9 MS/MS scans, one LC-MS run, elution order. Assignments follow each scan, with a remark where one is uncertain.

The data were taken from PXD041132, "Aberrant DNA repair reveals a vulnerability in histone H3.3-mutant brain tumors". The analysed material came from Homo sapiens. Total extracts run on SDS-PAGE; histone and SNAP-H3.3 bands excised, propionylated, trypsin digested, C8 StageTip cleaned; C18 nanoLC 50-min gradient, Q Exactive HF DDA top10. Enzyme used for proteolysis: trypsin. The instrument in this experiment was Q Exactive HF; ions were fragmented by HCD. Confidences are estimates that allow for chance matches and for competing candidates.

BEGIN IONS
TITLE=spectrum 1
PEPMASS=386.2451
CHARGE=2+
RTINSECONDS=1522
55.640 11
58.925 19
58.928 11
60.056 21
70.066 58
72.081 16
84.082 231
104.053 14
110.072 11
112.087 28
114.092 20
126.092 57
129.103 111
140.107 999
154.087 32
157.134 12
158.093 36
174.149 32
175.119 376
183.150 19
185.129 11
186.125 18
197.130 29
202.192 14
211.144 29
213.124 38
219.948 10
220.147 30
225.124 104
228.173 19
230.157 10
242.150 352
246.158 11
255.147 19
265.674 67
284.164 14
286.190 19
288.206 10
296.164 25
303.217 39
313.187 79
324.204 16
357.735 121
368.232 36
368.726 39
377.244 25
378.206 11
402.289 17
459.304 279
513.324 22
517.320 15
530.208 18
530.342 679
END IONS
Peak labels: [(72.08, "V immonium"), (84.08, "K-NH3 immonium"), (112.09, "R-NH3 immonium"), (158.09, "y1-NH3"), (175.12, "y1"), (225.12, "b2-NH3"), (228.17, "internal VK"), (230.16, "y4(2+)"), (242.15, "b2"), (265.67, "y5(2+)"), (286.19, "y2-NH3"), (296.16, "b3-NH3"), (303.22, "y2"), (313.19, "b3"), (357.74, "y6(2+)"), (377.24, "parent-H2O(2+)"), (402.29, "y3"), (459.30, "y4"), (530.34, "y5")]
Sequence: GK[Propionyl]AGVKR
Assignment confidence: probable
Competing matches: n/a
Modifications: propionylation on K2 | Precursor error: -0.8 ppm | Share of listed intensity explained: 58% | Cleavages seen: 6 of 6 | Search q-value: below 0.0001 | Protein's organism: Homo sapiens

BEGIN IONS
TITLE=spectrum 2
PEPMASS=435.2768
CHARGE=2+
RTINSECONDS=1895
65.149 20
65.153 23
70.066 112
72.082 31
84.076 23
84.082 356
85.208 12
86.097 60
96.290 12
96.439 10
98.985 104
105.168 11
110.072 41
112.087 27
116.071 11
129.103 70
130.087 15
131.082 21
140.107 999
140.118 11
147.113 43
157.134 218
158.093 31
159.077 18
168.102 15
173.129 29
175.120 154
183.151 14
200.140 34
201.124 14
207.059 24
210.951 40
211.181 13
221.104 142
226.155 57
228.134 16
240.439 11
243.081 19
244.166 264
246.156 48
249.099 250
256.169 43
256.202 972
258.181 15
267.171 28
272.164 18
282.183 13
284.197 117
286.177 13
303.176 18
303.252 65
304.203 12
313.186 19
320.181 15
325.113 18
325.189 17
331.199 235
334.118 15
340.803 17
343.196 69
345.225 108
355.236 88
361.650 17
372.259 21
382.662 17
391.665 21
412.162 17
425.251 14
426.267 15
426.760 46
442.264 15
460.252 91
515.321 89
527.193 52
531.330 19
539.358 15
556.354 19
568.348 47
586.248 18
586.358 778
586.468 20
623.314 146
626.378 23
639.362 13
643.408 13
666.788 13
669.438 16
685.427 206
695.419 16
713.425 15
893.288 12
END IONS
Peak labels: [(70.07, "P immonium"), (72.08, "V immonium"), (84.08, "K-NH3 immonium"), (129.10, "y1-H2O"), (130.09, "y1-NH3"), (147.11, "y1"), (157.13, "a1"), (226.16, "y2-H2O"), (244.17, "y2"), (256.20, "a2"), (267.17, "b2-NH3"), (272.16, "internal K[Propionyl]S"), (284.20, "b2"), (313.19, "y3-H2O"), (325.19, "internal AK[Propionyl]S-H2O"), (331.20, "y3"), (343.20, "internal AK[Propionyl]S"), (355.24, "b3"), (426.27, "parent-H2O(2+)"), (426.76, "parent-NH3(2+)"), (442.26, "internal VAK[Propionyl]S"), (515.32, "y4"), (539.36, "b4"), (568.35, "y5-H2O"), (586.36, "y5"), (685.43, "y6")]
Sequence: K[Propionyl]VAK[Propionyl]SPK
Assignment confidence: probable
Competing matches: n/a
Modifications: propionylation on K1 and propionylation on K4 | Precursor error: +1.0 ppm | Share of listed intensity explained: 55% | Cleavages seen: 6 of 6 | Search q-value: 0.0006

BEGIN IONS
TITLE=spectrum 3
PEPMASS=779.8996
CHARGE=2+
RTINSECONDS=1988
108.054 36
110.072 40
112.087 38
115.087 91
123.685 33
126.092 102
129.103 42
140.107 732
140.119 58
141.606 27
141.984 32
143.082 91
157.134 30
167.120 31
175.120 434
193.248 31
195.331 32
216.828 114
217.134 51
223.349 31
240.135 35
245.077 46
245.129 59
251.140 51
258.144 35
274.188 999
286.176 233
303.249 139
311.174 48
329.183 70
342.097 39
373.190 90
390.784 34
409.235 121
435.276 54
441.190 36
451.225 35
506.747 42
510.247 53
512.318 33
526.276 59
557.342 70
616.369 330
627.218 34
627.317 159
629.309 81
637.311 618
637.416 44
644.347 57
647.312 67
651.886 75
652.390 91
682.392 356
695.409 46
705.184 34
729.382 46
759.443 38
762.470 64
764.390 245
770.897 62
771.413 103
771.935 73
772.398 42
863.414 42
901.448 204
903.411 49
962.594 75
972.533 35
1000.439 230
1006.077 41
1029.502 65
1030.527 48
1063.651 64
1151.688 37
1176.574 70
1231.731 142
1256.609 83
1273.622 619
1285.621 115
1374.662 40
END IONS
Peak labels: [(110.07, "H immonium"), (112.09, "R-NH3 immonium"), (175.12, "y1"), (217.13, "internal PF-CO"), (245.13, "internal PF"), (274.19, "y2"), (286.18, "b2"), (373.19, "internal PFQ"), (451.23, "y7(2+)"), (506.75, "y8-NH3(2+)"), (510.25, "internal PFQH"), (526.28, "y4"), (627.32, "y5"), (637.31, "y10(2+)"), (647.31, "internal PFQHH"), (729.38, "y11(2+)"), (764.39, "y6"), (770.90, "parent-H2O(2+)"), (901.45, "y7"), (1029.50, "y8"), (1176.57, "y9"), (1256.61, "y10-NH3"), (1273.62, "y10"), (1285.62, "b10")]
Sequence: TK[Propionyl]PFQHHTHDVR
Assignment confidence: probable
Competing matches: n/a
Modifications: propionylation on K2 | Precursor error: +2.9 ppm | Share of listed intensity explained: 49% | Cleavages seen: 10 of 11 | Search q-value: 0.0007 | Protein's organism: Homo sapiens

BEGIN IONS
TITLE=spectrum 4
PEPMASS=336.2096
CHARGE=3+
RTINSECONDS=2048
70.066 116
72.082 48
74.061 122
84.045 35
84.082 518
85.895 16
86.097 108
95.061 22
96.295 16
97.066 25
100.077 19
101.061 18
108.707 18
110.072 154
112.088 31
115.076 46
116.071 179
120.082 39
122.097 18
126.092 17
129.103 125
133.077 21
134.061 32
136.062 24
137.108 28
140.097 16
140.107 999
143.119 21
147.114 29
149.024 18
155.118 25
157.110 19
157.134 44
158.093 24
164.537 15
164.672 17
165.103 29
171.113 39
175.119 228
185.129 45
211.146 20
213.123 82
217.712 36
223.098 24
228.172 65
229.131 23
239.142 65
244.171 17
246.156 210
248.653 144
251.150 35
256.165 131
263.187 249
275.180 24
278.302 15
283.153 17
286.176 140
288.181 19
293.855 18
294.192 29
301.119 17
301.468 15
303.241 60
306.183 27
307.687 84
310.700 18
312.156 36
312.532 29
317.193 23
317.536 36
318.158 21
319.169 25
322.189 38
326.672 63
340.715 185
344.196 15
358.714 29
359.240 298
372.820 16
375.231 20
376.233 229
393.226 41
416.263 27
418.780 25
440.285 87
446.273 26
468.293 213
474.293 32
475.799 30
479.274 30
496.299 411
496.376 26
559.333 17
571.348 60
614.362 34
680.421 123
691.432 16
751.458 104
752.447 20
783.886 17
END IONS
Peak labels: [(86.10, "L/I immonium"), (110.07, "H immonium"), (112.09, "R-NH3 immonium"), (157.11, "y1-H2O"), (158.09, "y1-NH3"), (175.12, "y1"), (228.17, "a2"), (229.13, "y2-NH3"), (239.14, "b2-NH3"), (246.16, "y2"), (248.65, "y4(2+)"), (256.17, "b2"), (312.53, "y7(3+)"), (322.19, "internal HLA"), (340.72, "y5(2+)"), (359.24, "y3"), (376.23, "y6(2+)"), (393.23, "internal AK[Propionyl]H"), (440.29, "internal K[Propionyl]AK[Propionyl]"), (468.29, "y7(2+)"), (479.27, "y4-NH3"), (496.30, "y4"), (680.42, "y5"), (751.46, "y6")]
Sequence: AK[Propionyl]AK[Propionyl]HLAR
Assignment confidence: probable
Competing matches: n/a
Modifications: propionylation on K2 and propionylation on K4 | Precursor error: -1.4 ppm | Share of listed intensity explained: 41% | Cleavages seen: 7 of 7 | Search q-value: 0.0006 | Protein's organism: Homo sapiens

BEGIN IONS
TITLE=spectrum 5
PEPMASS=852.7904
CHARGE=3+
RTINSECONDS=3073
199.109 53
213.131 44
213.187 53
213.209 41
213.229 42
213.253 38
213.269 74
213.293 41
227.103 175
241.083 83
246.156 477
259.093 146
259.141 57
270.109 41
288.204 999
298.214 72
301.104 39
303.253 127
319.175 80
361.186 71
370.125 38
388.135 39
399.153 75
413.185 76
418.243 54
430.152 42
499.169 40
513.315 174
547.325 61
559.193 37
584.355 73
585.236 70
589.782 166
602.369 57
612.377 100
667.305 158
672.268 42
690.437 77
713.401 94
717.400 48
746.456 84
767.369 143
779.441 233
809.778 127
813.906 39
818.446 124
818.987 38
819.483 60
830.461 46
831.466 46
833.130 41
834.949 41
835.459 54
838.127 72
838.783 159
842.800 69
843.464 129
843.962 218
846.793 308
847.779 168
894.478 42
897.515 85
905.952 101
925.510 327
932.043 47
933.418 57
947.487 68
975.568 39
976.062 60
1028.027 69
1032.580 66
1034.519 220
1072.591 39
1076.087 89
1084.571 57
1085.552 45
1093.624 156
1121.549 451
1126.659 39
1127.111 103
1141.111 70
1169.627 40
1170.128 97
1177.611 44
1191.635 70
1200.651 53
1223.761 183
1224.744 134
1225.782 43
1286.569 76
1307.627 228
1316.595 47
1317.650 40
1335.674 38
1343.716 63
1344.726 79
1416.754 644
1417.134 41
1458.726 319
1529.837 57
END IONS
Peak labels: [(259.14, "y2-NH3"), (270.11, "b3-H2O"), (612.38, "y10(2+)"), (667.31, "b12(2+)"), (690.44, "y11(2+)"), (746.46, "y6"), (809.78, "y21(3+)"), (813.91, "b15(2+)"), (818.99, "y13(2+)"), (819.48, "y13(2+) isotope"), (846.79, "parent-H2O(3+)"), (905.95, "b16(2+)"), (932.04, "y15-NH3(2+)"), (975.57, "y16-NH3(2+)"), (976.06, "y16-NH3(2+) isotope"), (1028.03, "b18(2+)"), (1032.58, "y17-NH3(2+)"), (1076.09, "y18-NH3(2+)"), (1084.57, "b19(2+)"), (1141.11, "b20(2+)"), (1170.13, "y20-NH3(2+)"), (1191.64, "b21(2+)"), (1223.76, "y10"), (1316.60, "b12-NH3")]
Sequence: EASTSNSSRQERPPVK[Propionyl]PFILTR
Assignment confidence: uncertain
Competing matches: n/a

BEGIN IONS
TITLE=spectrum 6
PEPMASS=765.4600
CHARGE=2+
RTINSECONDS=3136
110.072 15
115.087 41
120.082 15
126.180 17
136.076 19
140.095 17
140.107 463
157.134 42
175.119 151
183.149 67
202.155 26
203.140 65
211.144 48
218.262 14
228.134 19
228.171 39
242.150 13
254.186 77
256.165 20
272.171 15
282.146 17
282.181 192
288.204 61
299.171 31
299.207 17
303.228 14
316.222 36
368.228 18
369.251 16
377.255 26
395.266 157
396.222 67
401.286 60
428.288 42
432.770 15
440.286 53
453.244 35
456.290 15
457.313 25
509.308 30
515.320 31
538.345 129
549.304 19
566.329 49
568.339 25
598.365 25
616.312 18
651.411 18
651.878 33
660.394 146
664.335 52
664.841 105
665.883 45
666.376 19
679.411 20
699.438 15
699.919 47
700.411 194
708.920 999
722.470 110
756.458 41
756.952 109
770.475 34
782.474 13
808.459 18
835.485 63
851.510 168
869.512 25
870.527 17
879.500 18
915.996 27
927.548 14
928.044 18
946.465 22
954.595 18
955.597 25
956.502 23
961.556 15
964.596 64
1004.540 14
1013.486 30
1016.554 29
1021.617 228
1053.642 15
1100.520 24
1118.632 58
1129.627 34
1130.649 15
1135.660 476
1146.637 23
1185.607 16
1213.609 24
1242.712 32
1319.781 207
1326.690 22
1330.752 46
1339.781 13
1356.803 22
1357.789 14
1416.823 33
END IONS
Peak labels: [(110.07, "H immonium"), (175.12, "y1"), (183.15, "a2"), (211.14, "b2"), (254.19, "internal PK[Propionyl]-CO"), (282.18, "internal PK[Propionyl]"), (288.20, "y2"), (299.17, "internal K[Propionyl]N"), (377.26, "b3-H2O"), (395.27, "b3"), (396.22, "b7-NH3(2+)"), (401.29, "y3"), (453.24, "internal PK[Propionyl]NG"), (509.31, "b4"), (538.35, "y4"), (549.30, "b5-NH3"), (566.33, "b5"), (568.34, "y9(2+)"), (651.88, "y10-NH3(2+)"), (660.39, "y10(2+)"), (679.41, "b6"), (699.92, "y11-H2O(2+)"), (700.41, "y11-NH3(2+)"), (708.92, "y11(2+)"), (722.47, "y5"), (756.46, "parent-H2O(2+)"), (756.95, "parent-NH3(2+)"), (808.46, "b7"), (851.51, "y6"), (964.60, "y7"), (1021.62, "y8"), (1118.63, "y9-NH3"), (1129.63, "b9"), (1135.66, "y9"), (1242.71, "b10"), (1319.78, "y10"), (1416.82, "y11")]
Sequence: IPK[Propionyl]NGIEK[Propionyl]HLLR
Assignment confidence: probable
Competing matches: n/a
Modifications: propionylation on K3 and propionylation on K8 | Precursor error: -2.3 ppm | Share of listed intensity explained: 67% | Cleavages seen: 11 of 11 | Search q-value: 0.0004 | Protein's organism: Homo sapiens

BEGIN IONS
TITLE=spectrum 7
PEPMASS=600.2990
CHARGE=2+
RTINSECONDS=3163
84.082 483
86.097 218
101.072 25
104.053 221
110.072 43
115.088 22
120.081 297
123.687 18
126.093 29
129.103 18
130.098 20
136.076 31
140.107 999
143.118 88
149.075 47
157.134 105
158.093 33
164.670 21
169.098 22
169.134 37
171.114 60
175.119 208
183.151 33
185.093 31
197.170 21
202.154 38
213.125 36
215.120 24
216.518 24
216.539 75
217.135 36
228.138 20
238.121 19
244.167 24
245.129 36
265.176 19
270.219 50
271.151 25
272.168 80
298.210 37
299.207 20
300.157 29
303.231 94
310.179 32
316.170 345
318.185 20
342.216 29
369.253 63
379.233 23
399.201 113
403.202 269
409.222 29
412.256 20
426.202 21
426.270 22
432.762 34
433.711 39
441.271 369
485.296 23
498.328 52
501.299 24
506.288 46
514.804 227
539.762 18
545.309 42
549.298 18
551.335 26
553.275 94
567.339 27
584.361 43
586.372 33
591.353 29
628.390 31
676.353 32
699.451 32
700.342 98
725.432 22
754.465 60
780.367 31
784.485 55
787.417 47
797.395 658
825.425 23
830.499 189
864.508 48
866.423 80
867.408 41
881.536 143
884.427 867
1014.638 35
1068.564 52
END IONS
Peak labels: [(104.05, "M immonium"), (120.08, "F immonium"), (158.09, "y1-NH3"), (175.12, "y1"), (185.09, "internal SP"), (217.14, "internal PF-CO"), (245.13, "internal PF"), (316.17, "b2"), (399.20, "y7(2+)"), (403.20, "b3"), (409.22, "y3"), (433.71, "y8-H2O(2+)"), (553.28, "y5"), (700.34, "y6"), (780.37, "y7-NH3"), (797.40, "y7"), (866.42, "y8-H2O"), (867.41, "y8-NH3"), (884.43, "y8")]
Sequence: MK[Propionyl]SPFGSSFR
Assignment confidence: probable
Competing matches: n/a
Modifications: propionylation on K2 | Precursor error: +2.5 ppm | Share of listed intensity explained: 42% | Cleavages seen: 6 of 9 | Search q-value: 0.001 | Protein's organism: Homo sapiens

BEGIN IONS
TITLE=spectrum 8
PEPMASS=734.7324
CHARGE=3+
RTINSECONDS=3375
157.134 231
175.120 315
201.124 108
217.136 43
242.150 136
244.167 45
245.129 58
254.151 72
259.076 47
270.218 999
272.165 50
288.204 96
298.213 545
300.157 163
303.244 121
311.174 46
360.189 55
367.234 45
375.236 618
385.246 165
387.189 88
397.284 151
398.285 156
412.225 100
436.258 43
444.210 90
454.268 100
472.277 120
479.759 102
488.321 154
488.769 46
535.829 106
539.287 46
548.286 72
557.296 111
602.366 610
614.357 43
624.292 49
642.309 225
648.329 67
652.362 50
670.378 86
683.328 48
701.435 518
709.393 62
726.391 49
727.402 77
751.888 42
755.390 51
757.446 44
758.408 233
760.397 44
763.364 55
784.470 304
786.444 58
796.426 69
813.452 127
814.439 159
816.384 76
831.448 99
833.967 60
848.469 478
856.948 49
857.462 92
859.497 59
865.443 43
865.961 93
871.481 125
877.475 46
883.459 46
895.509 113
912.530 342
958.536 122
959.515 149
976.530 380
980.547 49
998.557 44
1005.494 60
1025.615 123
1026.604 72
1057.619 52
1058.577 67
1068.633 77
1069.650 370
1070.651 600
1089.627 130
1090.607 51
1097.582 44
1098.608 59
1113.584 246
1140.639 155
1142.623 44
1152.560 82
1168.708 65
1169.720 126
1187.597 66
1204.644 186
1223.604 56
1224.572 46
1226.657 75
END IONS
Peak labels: [(157.13, "a1"), (175.12, "y1"), (201.12, "internal IS"), (242.15, "internal LQ"), (270.22, "a2"), (288.20, "y2"), (298.21, "b2"), (300.16, "internal K[Propionyl]D"), (367.23, "b3-H2O"), (375.24, "y3"), (385.25, "b3"), (387.19, "internal SK[Propionyl]D"), (444.21, "internal GSK[Propionyl]D"), (454.27, "b4-H2O"), (472.28, "b4"), (479.76, "y8-H2O(2+)"), (488.32, "y4"), (488.77, "y8(2+)"), (548.29, "b10-H2O(2+)"), (557.30, "b10(2+)"), (602.37, "y5"), (642.31, "internal PTGSK[Propionyl]D"), (670.38, "b6"), (701.44, "y6"), (709.39, "b7-H2O"), (727.40, "b7"), (784.47, "y7-CH4SO"), (786.44, "a8"), (796.43, "b8-H2O"), (814.44, "b8"), (831.45, "y7-NH3"), (833.97, "y15-CH4SO(2+)"), (848.47, "y7"), (865.96, "y15(2+)"), (912.53, "y8-CH4SO"), (976.53, "y8"), (980.55, "b9-H2O"), (998.56, "b9"), (1025.62, "y9-CH4SO"), (1113.58, "b10"), (1140.64, "y10-CH4SO"), (1204.64, "y10")]
Sequence: K[Propionyl]ISSPTGSK[Propionyl]DLQM[Oxidation]VNISLR
Assignment confidence: favoured
Competing matches: [Propionyl]-KISSPTGSK[Propionyl]DLQM[Oxidation]VNISLR (outside chance)
These differ only in where the modification sits.
Protein's organism: Homo sapiens

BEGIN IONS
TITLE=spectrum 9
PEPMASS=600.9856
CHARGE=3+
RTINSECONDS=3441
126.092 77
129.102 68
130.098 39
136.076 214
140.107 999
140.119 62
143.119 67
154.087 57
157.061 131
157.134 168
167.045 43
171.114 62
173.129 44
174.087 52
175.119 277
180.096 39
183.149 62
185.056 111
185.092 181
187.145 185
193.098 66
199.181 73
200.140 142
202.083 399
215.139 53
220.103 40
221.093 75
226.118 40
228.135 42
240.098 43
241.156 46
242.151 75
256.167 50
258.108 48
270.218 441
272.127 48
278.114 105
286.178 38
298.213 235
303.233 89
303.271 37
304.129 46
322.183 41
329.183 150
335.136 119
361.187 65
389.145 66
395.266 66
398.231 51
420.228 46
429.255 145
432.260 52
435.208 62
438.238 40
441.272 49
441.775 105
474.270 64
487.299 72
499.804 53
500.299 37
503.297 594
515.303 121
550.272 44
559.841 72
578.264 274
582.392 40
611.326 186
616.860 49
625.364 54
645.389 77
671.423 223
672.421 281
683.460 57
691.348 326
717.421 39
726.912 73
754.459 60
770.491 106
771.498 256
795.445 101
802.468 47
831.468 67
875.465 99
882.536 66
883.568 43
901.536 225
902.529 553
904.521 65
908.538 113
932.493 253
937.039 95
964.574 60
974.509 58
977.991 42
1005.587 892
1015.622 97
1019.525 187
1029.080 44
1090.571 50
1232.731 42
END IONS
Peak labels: [(136.08, "Y immonium"), (174.09, "a2"), (175.12, "y1"), (185.06, "b2-NH3"), (202.08, "b2"), (335.14, "internal GYN"), (361.19, "y3"), (389.15, "b4-NH3"), (395.27, "internal PLK[Propionyl]"), (398.23, "y6(2+)"), (474.27, "y4"), (503.30, "y8(2+)"), (559.84, "y9(2+)"), (611.33, "y5"), (616.86, "y10(2+)"), (726.91, "y12(2+)"), (795.45, "y6"), (908.54, "y7"), (1005.59, "y8"), (1232.73, "y10")]
Sequence: SNFGYNIPLK[Propionyl]HLADR
Assignment confidence: probable
Competing matches: n/a
Modifications: propionylation on K10 | Precursor error: +1.7 ppm | Share of listed intensity explained: 29% | Cleavages seen: 11 of 14 | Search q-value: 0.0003 | Protein's organism: Homo sapiens